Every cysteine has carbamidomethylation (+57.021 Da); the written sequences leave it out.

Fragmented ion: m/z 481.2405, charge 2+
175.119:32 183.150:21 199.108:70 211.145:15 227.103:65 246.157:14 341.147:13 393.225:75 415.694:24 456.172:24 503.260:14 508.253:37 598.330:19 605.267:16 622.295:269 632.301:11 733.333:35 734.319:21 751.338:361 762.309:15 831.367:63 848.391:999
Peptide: IPENDFAR (prob. 99%)
Modifications: none
Chemical formula: C42H64N12O14
Cleavages seen: 7 of 7
Source protein: 60 kDa SS-A/Ro ribonucleoprotein homolog (LOC113494479, A0A7E5VK22)
Measured neutral mass: 960.466 Da
Fragment ions: 175.119 is y1; 183.150 is a2; 199.108 is internal-PE-CO; 211.145 is b2; 227.103 is internal-PE; 246.157 is y2; 341.147 is internal-PEN; 393.225 is y3; 415.694 is y7-H2O 2+; 456.172 is internal-PEND; 508.253 is y4; 605.267 is y5-NH3; 622.295 is y5; 733.333 is y6-H2O; 751.338 is y6; 831.367 is y7-NH3; 848.391 is y7

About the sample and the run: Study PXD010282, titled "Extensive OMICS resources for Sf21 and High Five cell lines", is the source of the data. Species listed for the study: Spodoptera frugiperda and Trichoplusia ni. Sample conditions: strain: High Five; material: cells; extract: tryptic peptides, high pH reversed-phase prefractionated; method: MaxQuant Andromeda peak list, HCD FTMS. Enzyme: trypsin. Fragments with a clear isotope pattern were recalculated as singly charged ions.